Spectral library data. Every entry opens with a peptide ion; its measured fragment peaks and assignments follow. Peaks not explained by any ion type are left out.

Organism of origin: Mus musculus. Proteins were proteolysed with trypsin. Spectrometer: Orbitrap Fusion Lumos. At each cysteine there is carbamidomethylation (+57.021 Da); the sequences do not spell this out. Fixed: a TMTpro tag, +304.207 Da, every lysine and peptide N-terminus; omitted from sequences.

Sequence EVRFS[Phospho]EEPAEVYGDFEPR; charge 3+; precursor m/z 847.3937
	m/z 120.0806: 176 <imm F>
	m/z 136.0755: 123 <imm Y>
	m/z 158.0922: 57 <y1-NH3>
	m/z 169.0969: 70 <int. PA>
	m/z 175.1188: 213 <y1>
	m/z 255.1449: 257 <y2-NH3>
	m/z 272.1716: 1000 <y2>
	m/z 298.1396: 91 <int. EPA>
	m/z 305.2142: 228 <whole tag>
	m/z 434.2565: 144 <b1>
	m/z 548.2820: 657 <y4>
	m/z 689.4256: 126 <b3>
	m/z 720.3295: 90 <y6>
	m/z 883.3915: 193 <y7>
	m/z 905.5152: 202 <b5-H3PO4>
	m/z 982.4595: 216 <y8>
	m/z 1034.5577: 243 <b6-H3PO4>
	m/z 1111.5024: 115 <y9>
	m/z 1163.5996: 312 <b7-H3PO4>
	m/z 1182.5350: 89 <y10>
	m/z 1261.5775: 86 <b7>
	m/z 1279.5898: 768 <y11>
	m/z 1408.6311: 107 <y12>
	m/z 1460.7305: 323 <b10-H3PO4>
	m/z 1537.6693: 63 <y13>
	m/z 1559.8003: 138 <b11-H3PO4>
	m/z 1753.7596: 83 <y15-H3PO4>
	m/z 1894.9082: 275 <b14-H3PO4>
	m/z 2008.9323: 292 <y17-H3PO4>
	m/z 2171.0222: 112 <b16-H3PO4>
Confidence in the match: 0.99

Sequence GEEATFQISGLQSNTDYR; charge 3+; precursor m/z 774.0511
	m/z 120.0804: 748 <imm F>
	m/z 136.0753: 83 <imm Y>
	m/z 158.0920: 40 <y1-NH3>
	m/z 175.1185: 196 <y1>
	m/z 201.1231: 38 <int. IS>
	m/z 214.1546: 40 <int. QI-CO>
	m/z 216.0974: 45 <int. QS>
	m/z 221.1280: 92 <int. TF-CO>
	m/z 242.1496: 44 <int. QI>
	m/z 249.1231: 45 <int. TF>
	m/z 258.1444: 38 <int. ISG>
	m/z 276.1347: 227 <int. FQ>
	m/z 305.2139: 123 <whole tag>
	m/z 321.1555: 63 <y2-NH3>
	m/z 338.1818: 933 <y2>
	m/z 362.2353: 49 <b1>
	m/z 377.1813: 43 <int. TFQ>
	m/z 453.2080: 46 <y3>
	m/z 491.2779: 164 <b2>
	m/z 592.3259: 50 <a3>
	m/z 620.3204: 429 <b3>
	m/z 663.3619: 57 <a4>
	m/z 668.2993: 83 <y5>
	m/z 691.3572: 562 <b4>
	m/z 755.3306: 313 <y6>
	m/z 764.4088: 57 <a5>
	m/z 792.4047: 1000 <b5>
	m/z 865.3782: 42 <y7-H2O>
	m/z 866.3650: 82 <y7-NH3>
	m/z 883.3892: 244 <y7>
	m/z 911.4769: 76 <a6>
	m/z 921.4631: 251 <b6-H2O>
	m/z 939.4727: 299 <b6>
	m/z 996.4722: 125 <y8>
	m/z 1036.4637: 45 <y9-NH3>
	m/z 1039.5374: 91 <a7>
	m/z 1049.5200: 43 <b7-H2O>
	m/z 1053.4937: 461 <y9>
	m/z 1067.5306: 394 <b7>
	m/z 1122.5074: 122 <y10-H2O>
	m/z 1140.5258: 892 <y10>
	m/z 1180.6141: 48 <b8>
	m/z 1253.6101: 263 <y11>
	m/z 1381.6685: 89 <y12>
Confidence in the match: 0.99

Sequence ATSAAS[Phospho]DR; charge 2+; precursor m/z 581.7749
	m/z 112.0866: 73 <imm R-NH3>
	m/z 158.0920: 100 <y1-NH3>
	m/z 175.1186: 1000 <y1>
	m/z 273.1190: 54 <y2-NH3>
	m/z 290.1456: 190 <y2>
	m/z 305.2141: 97 <whole tag>
	m/z 348.2565: 75 <a1>
	m/z 376.2512: 229 <b1>
	m/z 430.2043: 55 <y4-H3PO4>
	m/z 477.2992: 111 <b2>
	m/z 501.2416: 91 <y5-H3PO4>
	m/z 546.3214: 72 <b3-H2O>
	m/z 564.3312: 190 <b3>
	m/z 588.2736: 73 <y6-H3PO4>
	m/z 607.3737: 72 <a4>
	m/z 617.3585: 59 <b4-H2O>
	m/z 635.3686: 279 <b4>
	m/z 689.3221: 156 <y7-H3PO4>
	m/z 706.4058: 75 <b5>
	m/z 775.4273: 92 <b6-H3PO4>
	m/z 890.4528: 308 <b7-H3PO4>
Confidence in the match: 0.99

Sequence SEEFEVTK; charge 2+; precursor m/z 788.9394
	m/z 120.0805: 60 <imm F>
	m/z 305.2143: 402 <whole tag>
	m/z 364.2520: 45 <a1>
	m/z 392.2465: 208 <b1>
	m/z 451.3199: 741 <y1>
	m/z 521.2891: 195 <b2>
	m/z 552.3676: 583 <y2>
	m/z 622.3386: 110 <a3>
	m/z 650.3318: 392 <b3>
	m/z 651.4360: 296 <y3>
	m/z 769.4074: 138 <a4>
	m/z 779.9338: 65 <precursor-H2O(2+)>
	m/z 780.4783: 166 <y4>
	m/z 797.3993: 334 <b4>
	m/z 898.4480: 165 <a5>
	m/z 926.4421: 1000 <b5>
	m/z 927.5461: 183 <y5>
	m/z 997.5157: 90 <a6>
	m/z 1025.5107: 521 <b6>
	m/z 1056.5889: 110 <y6>
	m/z 1108.5465: 98 <b7-H2O>
	m/z 1126.5575: 158 <b7>
	m/z 1185.6317: 66 <y7>
Confidence in the match: 0.99

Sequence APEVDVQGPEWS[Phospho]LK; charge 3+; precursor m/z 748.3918
	m/z 155.0811: 104 <int. GP>
	m/z 159.0913: 167 <imm W>
	m/z 199.1073: 85 <int. PE-CO>
	m/z 215.1023: 58 <int. VD>
	m/z 227.1022: 215 <int. PE>
	m/z 284.1237: 115 <int. GPE>
	m/z 305.2139: 133 <whole tag>
	m/z 348.2565: 107 <a1>
	m/z 376.2510: 676 <b1>
	m/z 441.1977: 103 <int. PEVD>
	m/z 451.3195: 743 <y1>
	m/z 564.4036: 210 <y2>
	m/z 602.3463: 418 <b3>
	m/z 633.4249: 362 <y3-H3PO4>
	m/z 701.4148: 123 <b4>
	m/z 816.4411: 1000 <b5>
	m/z 819.5027: 374 <y4-H3PO4>
	m/z 887.5135: 61 <a6>
	m/z 915.5107: 265 <b6>
	m/z 948.5441: 58 <y5-H3PO4>
	m/z 1043.5670: 230 <b7>
	m/z 1045.5983: 185 <y6-H3PO4>
	m/z 1100.5883: 121 <b8>
	m/z 1102.6187: 187 <y7-H3PO4>
Confidence in the match: 0.99